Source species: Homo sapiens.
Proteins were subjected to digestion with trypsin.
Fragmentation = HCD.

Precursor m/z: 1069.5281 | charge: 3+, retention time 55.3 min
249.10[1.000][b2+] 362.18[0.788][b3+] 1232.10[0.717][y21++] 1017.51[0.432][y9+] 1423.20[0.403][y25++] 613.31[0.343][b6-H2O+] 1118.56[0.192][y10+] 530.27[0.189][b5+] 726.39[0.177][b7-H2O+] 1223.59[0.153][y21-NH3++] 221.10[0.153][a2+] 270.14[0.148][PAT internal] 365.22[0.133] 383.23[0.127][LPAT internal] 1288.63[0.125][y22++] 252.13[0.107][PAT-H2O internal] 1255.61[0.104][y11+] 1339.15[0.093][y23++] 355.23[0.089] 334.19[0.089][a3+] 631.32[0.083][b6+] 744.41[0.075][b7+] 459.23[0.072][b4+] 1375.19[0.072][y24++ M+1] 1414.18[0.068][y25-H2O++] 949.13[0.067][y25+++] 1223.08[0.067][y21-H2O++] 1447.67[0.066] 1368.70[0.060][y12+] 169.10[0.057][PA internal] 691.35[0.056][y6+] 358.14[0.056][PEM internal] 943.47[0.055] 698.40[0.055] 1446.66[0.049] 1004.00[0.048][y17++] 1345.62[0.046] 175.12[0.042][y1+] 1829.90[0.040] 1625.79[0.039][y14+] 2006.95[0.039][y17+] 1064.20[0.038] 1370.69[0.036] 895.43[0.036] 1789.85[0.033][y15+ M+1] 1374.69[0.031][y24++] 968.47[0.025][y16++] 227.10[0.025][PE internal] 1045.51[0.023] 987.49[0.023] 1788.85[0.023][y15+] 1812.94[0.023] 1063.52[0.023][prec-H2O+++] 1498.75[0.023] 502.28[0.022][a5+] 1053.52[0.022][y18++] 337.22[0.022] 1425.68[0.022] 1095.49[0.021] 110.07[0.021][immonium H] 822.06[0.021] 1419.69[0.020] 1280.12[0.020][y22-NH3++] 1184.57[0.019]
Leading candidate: (pyro)-QHLPATLPEMVAFYQELHTPTQGQTMVR (99%)
Calculated monoisotopic mass: 3205.5689 Da; Mass error: -2.0 ppm; Intensity explained: 88%; Source protein: UNC5C-like protein (UNC5CL, Q8IV45); Position in protein: 67-94; Order taken from the database: Q1-H2, P8-M10, Q15-E16, P20-Q22, G23-V27